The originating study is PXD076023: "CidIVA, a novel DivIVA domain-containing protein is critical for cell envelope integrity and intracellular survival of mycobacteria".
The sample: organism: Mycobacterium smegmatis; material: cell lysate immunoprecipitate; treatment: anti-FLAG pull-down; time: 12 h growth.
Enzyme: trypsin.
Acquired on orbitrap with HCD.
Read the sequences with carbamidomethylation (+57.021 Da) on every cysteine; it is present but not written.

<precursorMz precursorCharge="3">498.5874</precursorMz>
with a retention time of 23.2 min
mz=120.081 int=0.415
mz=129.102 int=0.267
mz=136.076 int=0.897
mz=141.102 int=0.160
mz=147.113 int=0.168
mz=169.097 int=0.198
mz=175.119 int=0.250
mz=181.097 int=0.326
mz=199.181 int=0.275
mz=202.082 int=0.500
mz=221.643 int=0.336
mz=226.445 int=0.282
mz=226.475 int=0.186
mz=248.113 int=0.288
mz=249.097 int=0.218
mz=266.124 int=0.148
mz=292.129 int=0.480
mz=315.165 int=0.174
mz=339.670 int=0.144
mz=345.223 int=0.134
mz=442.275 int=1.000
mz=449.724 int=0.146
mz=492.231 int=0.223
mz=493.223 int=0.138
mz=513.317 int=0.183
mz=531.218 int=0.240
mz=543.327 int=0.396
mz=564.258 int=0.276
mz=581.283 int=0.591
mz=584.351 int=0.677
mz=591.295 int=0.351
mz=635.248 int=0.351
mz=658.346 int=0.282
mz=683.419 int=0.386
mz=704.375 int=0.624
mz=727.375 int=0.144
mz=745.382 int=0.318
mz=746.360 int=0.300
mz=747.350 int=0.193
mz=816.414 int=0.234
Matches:
  QHPFAPASDTPGLR - 0.99
Molecular formula: C66H100N20O20 | Calculated mass: 1492.7423 Da | Mass error: -1.3 ppm | Intensity explained: 46% | Bond coverage: 9 of 13 | Observed mass: 1492.740 Da | Order not fixed by the main ion series: Q1-H2, P3-A5, G12-L13
Ions assigned: 120.081 Imm-F, 141.102 internal AP-CO, 169.097 internal AP, 175.119 y1, 221.643 y4 2+, 248.113 b2-H2O, 249.097 b2-NH3, 266.124 b2, 339.670 b6 2+, 345.223 y3, 442.275 y4, 492.231 b4-H2O, 493.223 b4-NH3, 543.327 y5, 564.258 b5-NH3, 581.283 b5, 658.346 y6, 727.375 y7-H2O, 745.382 y7, 816.414 y8